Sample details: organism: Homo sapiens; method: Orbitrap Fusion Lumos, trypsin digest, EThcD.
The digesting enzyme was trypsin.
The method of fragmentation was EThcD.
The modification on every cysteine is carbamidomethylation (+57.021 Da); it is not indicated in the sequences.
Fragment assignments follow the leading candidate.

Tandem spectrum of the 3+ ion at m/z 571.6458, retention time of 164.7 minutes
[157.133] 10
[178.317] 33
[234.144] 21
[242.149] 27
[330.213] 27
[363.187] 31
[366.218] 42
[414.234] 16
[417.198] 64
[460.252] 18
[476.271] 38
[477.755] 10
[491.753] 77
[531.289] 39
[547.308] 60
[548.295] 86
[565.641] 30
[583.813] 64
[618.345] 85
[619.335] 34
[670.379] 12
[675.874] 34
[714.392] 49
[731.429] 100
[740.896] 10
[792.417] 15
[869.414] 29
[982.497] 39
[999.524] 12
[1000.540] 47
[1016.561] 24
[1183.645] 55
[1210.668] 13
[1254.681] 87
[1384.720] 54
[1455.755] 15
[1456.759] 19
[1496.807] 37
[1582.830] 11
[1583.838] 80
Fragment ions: 234.144 -> y2 +SK | 363.187 -> y3 +E | 476.271 -> y4 +L | 547.308 -> y5 +A | 618.345 -> y6 +A | 731.429 -> y7 +L | 366.218 -> y7^2 | 1016.561 -> y10 +DGI | 460.252 -> z4 | 531.289 -> z5 +A | 1000.540 -> z10 | 1384.720 -> z13 +TPW | 1455.755 -> z14 +A | 792.417 -> z15^2 +Q | 242.149 -> b2 +LQ | 414.234 -> b4 +AT | 869.414 -> b8 | 982.497 -> b9 +I | 330.213 -> c3 +LQA | 714.392 -> c6 +TPW | 999.524 -> c9 +DGI | 1183.645 -> c11 +LA | 1254.681 -> c12 +A | 1496.807 -> c14 +LE | 1583.838 -> c15 +S | 1456.759 -> z14+1 | 1582.830 -> c15-1 | 565.641 -> precursor-18^3
Match: LQATPWDGILAALESK
Estimated confidence: very strong
Mods: none
Calculated mass: 1711.9145 Da
Precursor mass error: +0.6 ppm
Matched intensity: 71%
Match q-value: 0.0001
Measured neutral mass: 1711.916 Da